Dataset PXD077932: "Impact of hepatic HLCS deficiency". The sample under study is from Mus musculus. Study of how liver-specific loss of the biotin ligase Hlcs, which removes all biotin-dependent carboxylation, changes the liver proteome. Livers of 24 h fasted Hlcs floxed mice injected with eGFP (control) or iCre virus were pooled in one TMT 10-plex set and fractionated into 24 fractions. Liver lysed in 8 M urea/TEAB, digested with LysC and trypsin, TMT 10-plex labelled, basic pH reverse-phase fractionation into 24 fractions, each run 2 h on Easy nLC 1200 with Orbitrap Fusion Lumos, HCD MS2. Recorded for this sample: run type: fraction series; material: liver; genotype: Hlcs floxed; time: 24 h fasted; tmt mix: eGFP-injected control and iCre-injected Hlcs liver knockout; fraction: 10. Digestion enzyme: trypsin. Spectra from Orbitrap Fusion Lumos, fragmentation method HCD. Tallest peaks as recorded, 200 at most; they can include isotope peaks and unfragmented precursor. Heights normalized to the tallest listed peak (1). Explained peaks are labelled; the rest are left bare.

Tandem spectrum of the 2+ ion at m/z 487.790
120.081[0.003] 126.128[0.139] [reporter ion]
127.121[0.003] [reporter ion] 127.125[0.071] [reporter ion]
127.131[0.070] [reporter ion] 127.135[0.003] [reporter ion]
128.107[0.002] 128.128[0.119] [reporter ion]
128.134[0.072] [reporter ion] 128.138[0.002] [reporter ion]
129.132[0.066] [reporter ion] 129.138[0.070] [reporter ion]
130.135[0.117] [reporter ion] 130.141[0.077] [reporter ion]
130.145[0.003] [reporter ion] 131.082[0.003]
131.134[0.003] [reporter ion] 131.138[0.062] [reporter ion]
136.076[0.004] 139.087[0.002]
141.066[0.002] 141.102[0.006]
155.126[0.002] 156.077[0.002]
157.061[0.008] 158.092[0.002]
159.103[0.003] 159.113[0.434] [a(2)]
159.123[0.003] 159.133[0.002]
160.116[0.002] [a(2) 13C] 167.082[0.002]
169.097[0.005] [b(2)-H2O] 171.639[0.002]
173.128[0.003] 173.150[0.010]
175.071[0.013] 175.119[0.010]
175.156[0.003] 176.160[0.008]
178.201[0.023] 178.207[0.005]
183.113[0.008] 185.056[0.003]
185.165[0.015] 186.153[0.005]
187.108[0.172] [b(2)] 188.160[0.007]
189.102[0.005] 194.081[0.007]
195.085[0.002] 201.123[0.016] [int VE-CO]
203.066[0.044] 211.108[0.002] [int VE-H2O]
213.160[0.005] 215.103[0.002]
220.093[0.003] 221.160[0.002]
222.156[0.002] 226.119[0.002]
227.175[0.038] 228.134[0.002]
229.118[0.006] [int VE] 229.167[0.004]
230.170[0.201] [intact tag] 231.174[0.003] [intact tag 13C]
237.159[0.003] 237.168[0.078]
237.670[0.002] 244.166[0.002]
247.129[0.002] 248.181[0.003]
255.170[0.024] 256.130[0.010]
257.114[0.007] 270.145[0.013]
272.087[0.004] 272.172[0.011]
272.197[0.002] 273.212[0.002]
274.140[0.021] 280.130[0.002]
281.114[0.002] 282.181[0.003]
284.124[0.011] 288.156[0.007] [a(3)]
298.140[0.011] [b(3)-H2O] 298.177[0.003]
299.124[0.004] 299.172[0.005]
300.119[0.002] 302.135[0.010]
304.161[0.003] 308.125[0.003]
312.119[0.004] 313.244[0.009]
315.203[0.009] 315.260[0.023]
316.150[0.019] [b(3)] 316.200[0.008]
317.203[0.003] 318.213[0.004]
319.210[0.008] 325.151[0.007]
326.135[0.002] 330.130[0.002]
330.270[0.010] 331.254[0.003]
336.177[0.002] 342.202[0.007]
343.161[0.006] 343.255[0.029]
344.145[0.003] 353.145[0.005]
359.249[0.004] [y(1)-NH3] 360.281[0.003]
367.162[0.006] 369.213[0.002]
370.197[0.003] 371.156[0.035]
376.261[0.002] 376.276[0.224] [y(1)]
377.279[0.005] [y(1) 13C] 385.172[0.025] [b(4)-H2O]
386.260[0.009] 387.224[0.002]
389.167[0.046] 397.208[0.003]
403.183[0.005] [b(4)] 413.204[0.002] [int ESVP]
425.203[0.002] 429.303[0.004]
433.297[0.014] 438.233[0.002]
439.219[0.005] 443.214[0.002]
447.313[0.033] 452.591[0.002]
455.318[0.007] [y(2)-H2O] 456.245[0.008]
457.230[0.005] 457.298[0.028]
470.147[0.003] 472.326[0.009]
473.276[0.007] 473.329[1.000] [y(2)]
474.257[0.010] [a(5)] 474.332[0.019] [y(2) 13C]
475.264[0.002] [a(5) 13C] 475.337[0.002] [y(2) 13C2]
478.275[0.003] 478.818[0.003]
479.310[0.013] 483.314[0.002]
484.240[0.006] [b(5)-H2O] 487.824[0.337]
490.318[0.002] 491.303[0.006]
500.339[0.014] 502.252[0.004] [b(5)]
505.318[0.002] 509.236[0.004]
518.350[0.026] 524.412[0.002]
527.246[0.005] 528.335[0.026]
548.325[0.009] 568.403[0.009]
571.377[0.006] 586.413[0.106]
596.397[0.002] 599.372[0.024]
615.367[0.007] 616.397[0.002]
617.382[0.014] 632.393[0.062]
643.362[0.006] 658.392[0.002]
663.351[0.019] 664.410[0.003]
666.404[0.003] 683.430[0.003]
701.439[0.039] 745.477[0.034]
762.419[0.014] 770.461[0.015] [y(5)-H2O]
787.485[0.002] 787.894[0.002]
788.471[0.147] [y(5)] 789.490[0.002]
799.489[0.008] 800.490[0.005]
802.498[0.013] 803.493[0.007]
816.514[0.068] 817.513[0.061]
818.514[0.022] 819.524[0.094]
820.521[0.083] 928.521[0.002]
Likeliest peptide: SVESVPK(tmt)
Confidence: 90%
Mods: a TMT 6/10/11-plex tag on K7 | Molecular formula: C40[13C]4H76N9[15N]O14 | Monoisotopic mass: 973.5647 Da | Bond coverage: 5 of 6 | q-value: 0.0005 | Protein match: Alcohol dehydrogenase class-3 (Adh5, P28474) | Residues: 324-330 | Protein's organism: Mus musculus | Residues whose order the peaks leave open: S1-V2